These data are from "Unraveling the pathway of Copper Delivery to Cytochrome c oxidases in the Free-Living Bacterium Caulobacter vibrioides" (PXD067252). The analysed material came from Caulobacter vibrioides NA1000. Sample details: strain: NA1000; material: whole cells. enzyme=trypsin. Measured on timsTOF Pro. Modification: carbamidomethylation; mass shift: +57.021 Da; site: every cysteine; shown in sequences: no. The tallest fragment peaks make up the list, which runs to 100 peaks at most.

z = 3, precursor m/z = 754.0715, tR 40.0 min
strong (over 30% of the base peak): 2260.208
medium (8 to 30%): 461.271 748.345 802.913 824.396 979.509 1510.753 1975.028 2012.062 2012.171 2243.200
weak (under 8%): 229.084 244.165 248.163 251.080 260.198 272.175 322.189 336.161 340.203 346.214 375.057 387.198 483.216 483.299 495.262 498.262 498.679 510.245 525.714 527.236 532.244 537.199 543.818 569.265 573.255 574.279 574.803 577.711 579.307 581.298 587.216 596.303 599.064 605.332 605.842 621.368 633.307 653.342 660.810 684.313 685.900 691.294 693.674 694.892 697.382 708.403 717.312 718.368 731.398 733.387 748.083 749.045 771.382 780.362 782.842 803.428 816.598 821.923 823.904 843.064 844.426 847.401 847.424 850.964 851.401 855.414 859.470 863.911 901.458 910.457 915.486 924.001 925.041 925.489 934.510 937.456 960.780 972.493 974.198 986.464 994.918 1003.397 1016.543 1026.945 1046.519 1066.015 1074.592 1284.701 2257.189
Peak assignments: 461.27 y5; 748.35 y8; 847.42 y9; 510.25 y11^2; 694.89 y14^2; 802.91 y16^2; 859.47 y17^2; 924.00 y18^2; 1975.03 y19; 621.37 b11^2; 972.49 b19^2; 850.96 y17-17^2; 915.49 y18-17^2; 979.51 y19-17^2; 855.41 b8-17; 748.08 p-18^3; 2260.21 p
What it could be:
  ATIQELTDKIKTAVGDDSGLGK	0.90
Cleavages seen: 10 of 21 | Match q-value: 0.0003 | Source protein: Nonspecific lipid-transfer protein (CCNA_02337, A0A0H3CBU0) | Residues whose order the peaks leave open: A1-I3, T7-D8, K9-K11, T12-A13, G15-D17, S18-G19, L20-K22